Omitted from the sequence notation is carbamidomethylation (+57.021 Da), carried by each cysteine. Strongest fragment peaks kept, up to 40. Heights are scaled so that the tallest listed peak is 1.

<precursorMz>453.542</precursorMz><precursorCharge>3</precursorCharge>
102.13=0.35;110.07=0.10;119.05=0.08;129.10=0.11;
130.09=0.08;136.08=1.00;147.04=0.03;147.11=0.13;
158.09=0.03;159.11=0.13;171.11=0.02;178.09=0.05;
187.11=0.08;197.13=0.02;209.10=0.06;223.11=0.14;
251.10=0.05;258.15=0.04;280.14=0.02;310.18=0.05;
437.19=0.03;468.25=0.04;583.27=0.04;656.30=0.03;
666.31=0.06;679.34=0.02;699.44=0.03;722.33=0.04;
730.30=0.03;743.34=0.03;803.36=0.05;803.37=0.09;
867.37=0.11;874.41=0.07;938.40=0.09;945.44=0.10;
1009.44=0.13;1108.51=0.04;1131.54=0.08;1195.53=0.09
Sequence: YSVAAHM(+15.99)DGTYK (strong)
Modified residues: oxidation on M7
Formula: C59H87N15O20S
Theoretical neutral mass: 1357.5973 Da
Intensity explained: 79%
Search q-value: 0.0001
Taxon: Danio rerio
Observed mass: 1357.604 Da
Marked peaks: 110.07 (H immonium) | 129.10 (y1-H2O) | 130.09 (y1-NH3) | 136.08 (Y immonium) | 147.11 (y1) | 159.11 (int(SV-CO)) | 171.11 (int(VA)) | 187.11 (int(SV)) | 209.10 (int(AH)) | 223.11 (a2) | 251.10 (b2) | 258.15 (int(SVA)) | 280.14 (int(AAH)) | 310.18 (y2) | 468.25 (y4) | 583.27 (y5) | 666.31 (y6-CH4SO) | 730.30 (y6) | 803.37 (y7-CH4SO) | 867.37 (y7) | 874.41 (y8-CH4SO) | 938.40 (y8) | 945.44 (y9-CH4SO) | 1009.44 (y9) | 1108.51 (y10) | 1131.54 (y11-CH4SO) | 1195.53 (y11)

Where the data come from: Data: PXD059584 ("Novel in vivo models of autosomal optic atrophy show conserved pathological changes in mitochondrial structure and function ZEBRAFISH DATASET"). Sample species: Danio rerio. Recorded for this sample: material: larval heads. Proteolytic enzyme: trypsin. The measurements were made on Q Exactive. The peak lists were processed by MaxQuant, which moves fragments of known charge to their 1+ m/z.